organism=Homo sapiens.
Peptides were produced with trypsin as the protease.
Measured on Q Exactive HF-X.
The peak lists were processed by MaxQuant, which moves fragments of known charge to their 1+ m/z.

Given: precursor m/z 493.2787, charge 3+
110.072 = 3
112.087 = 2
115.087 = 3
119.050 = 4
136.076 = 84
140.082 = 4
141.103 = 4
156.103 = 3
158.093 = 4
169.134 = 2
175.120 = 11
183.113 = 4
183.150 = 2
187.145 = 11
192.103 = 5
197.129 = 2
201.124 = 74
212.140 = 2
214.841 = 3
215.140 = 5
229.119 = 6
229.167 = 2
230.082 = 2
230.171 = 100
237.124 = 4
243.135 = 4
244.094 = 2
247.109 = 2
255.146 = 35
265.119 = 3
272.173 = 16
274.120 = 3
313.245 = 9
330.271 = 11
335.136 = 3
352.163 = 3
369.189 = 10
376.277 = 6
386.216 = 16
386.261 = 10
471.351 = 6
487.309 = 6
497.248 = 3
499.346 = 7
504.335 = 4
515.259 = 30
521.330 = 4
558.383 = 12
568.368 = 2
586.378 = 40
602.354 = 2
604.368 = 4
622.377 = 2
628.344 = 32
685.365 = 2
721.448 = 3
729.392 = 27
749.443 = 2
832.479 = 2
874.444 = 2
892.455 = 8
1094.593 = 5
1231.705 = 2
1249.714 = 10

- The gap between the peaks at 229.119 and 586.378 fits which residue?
  Spacing 357.259 -> lysine (K) with a TMT 6/10/11-plex tag, residue mass 357.258.

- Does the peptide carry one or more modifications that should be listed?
  Yes, list a TMT 6/10/11-plex tag on K3.

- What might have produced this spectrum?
  DLK[+229.1629]YTIENPR (almost certain)

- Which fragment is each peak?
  {"112.087": "Imm-R-17", "136.076": "Imm-Y", "158.093": "y1-17", "175.120": "y1", "187.145": "internal-TI-28", "197.129": "internal-TI-18", "201.124": "a2", "215.140": "internal-TI", "229.119": "b2", "230.171": "intact tag", "237.124": "internal-YT-28", "243.135": "internal-IE", "244.094": "internal-EN", "247.109": "internal-YT-18", "255.146": "y2-17", "265.119": "internal-YT", "272.173": "y2", "369.189": "y3-17", "386.216": "y3", "471.351": "internal-LK[+229.1629]", "497.248": "y4-18", "515.259": "y4", "521.330": "internal-K[+229.1629]Y", "558.383": "a3", "568.368": "b3-18", "586.378": "b3", "604.368": "internal-K[+229.1629]YT-18", "622.377": "internal-K[+229.1629]YT", "628.344": "y5", "721.448": "a4", "729.392": "y6", "749.443": "b4", "832.479": "b5-18", "874.444": "y7-18", "892.455": "y7", "1231.705": "y8-18", "1249.714": "y8"}

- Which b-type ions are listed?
  b2, b3 and b4.